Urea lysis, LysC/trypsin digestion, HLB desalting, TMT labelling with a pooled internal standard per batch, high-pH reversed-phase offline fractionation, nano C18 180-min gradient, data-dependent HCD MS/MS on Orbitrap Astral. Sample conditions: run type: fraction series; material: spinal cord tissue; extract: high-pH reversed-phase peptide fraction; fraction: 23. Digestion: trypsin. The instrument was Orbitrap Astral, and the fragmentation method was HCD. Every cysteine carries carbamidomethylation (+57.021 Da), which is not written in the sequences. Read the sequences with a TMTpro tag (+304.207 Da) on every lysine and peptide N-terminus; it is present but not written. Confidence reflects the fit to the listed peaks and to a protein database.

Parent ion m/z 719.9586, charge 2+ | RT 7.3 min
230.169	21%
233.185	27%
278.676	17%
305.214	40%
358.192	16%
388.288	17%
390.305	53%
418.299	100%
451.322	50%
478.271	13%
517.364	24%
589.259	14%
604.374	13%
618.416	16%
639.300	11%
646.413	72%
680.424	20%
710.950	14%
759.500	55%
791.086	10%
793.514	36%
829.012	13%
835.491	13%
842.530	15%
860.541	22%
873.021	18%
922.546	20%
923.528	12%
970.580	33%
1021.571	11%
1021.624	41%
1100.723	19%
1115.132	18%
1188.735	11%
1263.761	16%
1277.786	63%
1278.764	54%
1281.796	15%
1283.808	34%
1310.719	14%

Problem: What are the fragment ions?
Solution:
451.32: y_1
680.42: y_3
793.51: y_4
922.55: y_5
1021.62: y_6
418.30: b_1
517.36: b_2
646.41: b_3
759.50: b_4
860.54: b_5
842.53: b_5-H2O
970.58: b_6-H2O
390.31: a_1
618.42: a_3
710.95: p-H2O^2+
305.21: tag ion

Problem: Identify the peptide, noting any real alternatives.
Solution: LVELTQK, high

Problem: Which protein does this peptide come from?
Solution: Leucine-rich PPR motif-containing protein, mitochondrial (LRPPRC, P42704), residues 942 to 948; the same sequence is also encoded elsewhere (other genes: 1).